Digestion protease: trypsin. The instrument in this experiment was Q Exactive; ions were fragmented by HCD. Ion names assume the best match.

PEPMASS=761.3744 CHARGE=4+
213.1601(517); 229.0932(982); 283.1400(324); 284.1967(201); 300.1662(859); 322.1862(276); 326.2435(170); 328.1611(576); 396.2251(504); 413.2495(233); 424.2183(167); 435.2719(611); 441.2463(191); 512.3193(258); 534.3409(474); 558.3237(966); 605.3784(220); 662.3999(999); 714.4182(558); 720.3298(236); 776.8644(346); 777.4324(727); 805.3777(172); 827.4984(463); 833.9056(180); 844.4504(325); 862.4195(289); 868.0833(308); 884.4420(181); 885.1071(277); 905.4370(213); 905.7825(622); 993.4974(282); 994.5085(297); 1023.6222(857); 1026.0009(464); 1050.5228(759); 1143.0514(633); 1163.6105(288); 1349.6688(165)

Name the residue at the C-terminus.
Arginine, symbol R.

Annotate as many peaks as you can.
213.1601 [internal VL], 229.0932 [b3], 284.1967 [internal LGL], 300.1662 [a4], 322.1862 [y2], 328.1611 [b4], 413.2495 [a5], 424.2183 [b5-NH3], 435.2719 [y3], 441.2463 [b5], 534.3409 [y4], 605.3784 [y5], 662.3999 [y6], 777.4324 [y7], 868.0833 [y24^3], 905.7825 [y25^3], 993.4974 [y9], 994.5085 [y9 isotope], 1026.0009 [y19^2], 1050.5228 [y10], 1143.0514 [y21^2], 1163.6105 [y11], 1349.6688 [y13]

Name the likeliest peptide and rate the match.
GGNVLGLM(+15.99)PHPDRAFDADLGSEDGAVLFR
Posterior probability: 99%

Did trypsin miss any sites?
The sequence shows 1: after R13.

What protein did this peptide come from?
Phosphoribosylformylglycinamidine synthase subunit PurQ (purQ, Q9A5F3), residues 186 to 214.

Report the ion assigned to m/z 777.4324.
For m/z 777.4324, the assignment is y7: the last 7 residues (DGAVLFR), charge 1+.

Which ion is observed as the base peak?
m/z 662.3999 is identified as y6, representing the last 6 residues (GAVLFR), charge 1+.